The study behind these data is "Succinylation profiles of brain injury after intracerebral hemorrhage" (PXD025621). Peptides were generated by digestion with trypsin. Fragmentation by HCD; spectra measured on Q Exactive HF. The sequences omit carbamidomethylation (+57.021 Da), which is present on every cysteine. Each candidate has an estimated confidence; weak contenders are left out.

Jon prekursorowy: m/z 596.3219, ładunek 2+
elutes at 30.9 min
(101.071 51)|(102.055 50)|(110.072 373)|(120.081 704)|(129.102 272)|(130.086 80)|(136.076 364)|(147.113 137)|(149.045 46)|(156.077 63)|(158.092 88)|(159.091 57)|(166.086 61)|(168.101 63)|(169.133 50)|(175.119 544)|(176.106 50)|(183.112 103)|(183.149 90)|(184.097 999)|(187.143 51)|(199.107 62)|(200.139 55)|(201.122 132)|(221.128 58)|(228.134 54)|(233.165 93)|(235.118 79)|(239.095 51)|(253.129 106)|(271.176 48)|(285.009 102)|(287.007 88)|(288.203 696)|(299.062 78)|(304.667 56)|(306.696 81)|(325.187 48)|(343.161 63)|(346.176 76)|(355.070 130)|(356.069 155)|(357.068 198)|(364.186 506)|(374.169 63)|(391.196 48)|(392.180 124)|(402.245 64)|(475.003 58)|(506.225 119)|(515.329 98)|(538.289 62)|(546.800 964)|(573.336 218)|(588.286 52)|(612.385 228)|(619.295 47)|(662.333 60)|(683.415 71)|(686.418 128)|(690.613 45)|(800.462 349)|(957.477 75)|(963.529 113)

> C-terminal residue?
Arginine, i.e. R.

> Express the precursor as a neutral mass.
Applying (m/z − 1.00728) × 2 yields 1190.629 Da.

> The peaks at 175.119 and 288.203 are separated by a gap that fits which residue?
Delta = 113.084; match: leucine or isoleucine (L/I) (residue mass 113.084).

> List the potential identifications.
K[Succinyl]YNLGLDLR
How sure: strong

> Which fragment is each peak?
136.076: imm(Y)
158.092: y1-NH3
175.119: y1
201.122: a1
271.176: y2-NH3
288.203: y2
364.186: a2
374.169: b2-H2O
391.196: int YNL
392.180: b2
506.225: b3
573.336: y5
686.418: y6
800.462: y7
963.529: y8

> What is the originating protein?
Glutamate dehydrogenase 1, mitochondrial (Glud1, P26443), residues 527 to 535.